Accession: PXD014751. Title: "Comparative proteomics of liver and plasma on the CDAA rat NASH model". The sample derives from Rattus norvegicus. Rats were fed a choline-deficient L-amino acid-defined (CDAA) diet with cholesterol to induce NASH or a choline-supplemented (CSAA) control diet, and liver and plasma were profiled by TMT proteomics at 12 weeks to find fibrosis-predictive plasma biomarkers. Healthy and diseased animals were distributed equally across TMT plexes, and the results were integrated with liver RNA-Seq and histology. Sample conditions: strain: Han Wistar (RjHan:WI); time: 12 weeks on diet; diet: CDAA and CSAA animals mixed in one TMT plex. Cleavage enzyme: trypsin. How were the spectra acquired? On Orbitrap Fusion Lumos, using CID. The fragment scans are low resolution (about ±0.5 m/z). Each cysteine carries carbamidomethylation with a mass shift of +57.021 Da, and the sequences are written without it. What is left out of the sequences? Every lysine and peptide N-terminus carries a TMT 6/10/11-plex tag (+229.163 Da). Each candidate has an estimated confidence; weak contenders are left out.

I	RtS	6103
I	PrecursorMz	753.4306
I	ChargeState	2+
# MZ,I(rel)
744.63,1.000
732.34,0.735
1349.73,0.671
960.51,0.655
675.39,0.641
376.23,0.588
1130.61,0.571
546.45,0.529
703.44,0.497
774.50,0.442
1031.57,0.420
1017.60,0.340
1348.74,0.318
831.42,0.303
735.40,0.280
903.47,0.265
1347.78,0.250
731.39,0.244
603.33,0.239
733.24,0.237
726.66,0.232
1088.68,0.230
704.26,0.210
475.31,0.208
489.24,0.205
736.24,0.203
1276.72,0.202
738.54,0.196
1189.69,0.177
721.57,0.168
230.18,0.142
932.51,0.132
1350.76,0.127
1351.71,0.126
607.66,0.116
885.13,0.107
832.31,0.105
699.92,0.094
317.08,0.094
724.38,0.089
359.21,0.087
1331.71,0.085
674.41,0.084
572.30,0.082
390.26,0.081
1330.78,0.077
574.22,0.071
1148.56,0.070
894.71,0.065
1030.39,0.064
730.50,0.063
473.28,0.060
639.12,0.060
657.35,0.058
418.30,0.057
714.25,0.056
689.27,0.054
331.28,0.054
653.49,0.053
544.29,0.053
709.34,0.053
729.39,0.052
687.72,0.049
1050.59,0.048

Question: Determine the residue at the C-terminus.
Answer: Lysine, i.e. K.

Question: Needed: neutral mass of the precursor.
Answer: 1504.847 Da, found by subtracting 1.00728 from the m/z and multiplying the difference by 2.

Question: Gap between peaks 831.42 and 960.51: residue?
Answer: A difference of 129.09 is observed; it matches glutamate (E), residue mass 129.04.

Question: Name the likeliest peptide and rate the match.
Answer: NTTEQDVLK
Confidence in the match: 90%

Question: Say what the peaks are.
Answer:
376.23 y1 +K
489.24 y2 +L
703.44 y4 +DV
831.42 y5 +Q
960.51 y6 +E
546.45 b3 +NTT
675.39 b4 +E
1017.60 b7 +QDV
1130.61 b8 +L
359.21 y1-NH3
657.35 b4-H2O
744.63 p-H2O^2+
704.26 y4 iso1
832.31 y5 iso1